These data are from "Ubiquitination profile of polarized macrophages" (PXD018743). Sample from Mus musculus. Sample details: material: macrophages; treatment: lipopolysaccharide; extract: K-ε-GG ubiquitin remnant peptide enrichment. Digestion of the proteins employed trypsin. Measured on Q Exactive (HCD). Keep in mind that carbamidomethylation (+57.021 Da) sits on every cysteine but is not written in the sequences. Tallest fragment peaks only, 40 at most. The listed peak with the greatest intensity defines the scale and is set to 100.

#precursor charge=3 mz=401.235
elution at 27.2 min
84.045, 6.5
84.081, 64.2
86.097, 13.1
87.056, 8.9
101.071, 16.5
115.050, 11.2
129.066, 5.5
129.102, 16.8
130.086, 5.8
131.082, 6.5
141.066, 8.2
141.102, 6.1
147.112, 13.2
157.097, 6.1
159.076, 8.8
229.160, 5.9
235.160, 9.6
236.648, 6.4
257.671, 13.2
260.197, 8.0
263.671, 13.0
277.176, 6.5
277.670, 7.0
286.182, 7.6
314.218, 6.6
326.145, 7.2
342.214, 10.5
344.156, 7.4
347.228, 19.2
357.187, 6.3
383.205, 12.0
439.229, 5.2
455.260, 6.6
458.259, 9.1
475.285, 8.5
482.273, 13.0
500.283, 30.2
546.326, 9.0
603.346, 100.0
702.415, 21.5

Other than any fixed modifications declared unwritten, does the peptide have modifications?
Yes, modified as follows: a diglycine remnant of ubiquitin on K3.

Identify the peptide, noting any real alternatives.
GTK[+114.0429]VVGAQSLK, probability 0.99

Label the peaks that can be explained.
{"84.045": "immonium Q-NH3", "84.081": "immonium K-NH3", "86.097": "immonium L/I", "101.071": "immonium Q", "129.066": "internal GA", "129.102": "y1-H2O", "130.086": "y1-NH3", "131.082": "a2", "141.066": "b2-H2O", "147.112": "y1", "157.097": "internal VG", "159.076": "b2", "260.197": "y2", "314.218": "internal K[+114.0429]V-CO", "342.214": "internal K[+114.0429]V", "344.156": "internal GAQS", "347.228": "y3", "383.205": "b3-H2O", "458.259": "y4-NH3", "475.285": "y4", "482.273": "b4-H2O", "500.283": "b4", "546.326": "y5", "603.346": "y6", "702.415": "y7"}

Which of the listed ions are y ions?
y1, y2, y3, y4, y5, y6 and y7.

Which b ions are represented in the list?
b2 and b4.

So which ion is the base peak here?
The peak at m/z 603.346 is the ion y6, which here means the last 6 residues (GAQSLK), charge 1+.

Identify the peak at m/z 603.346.
m/z 603.346 is identified as y6, representing the last 6 residues (GAQSLK), charge 1+.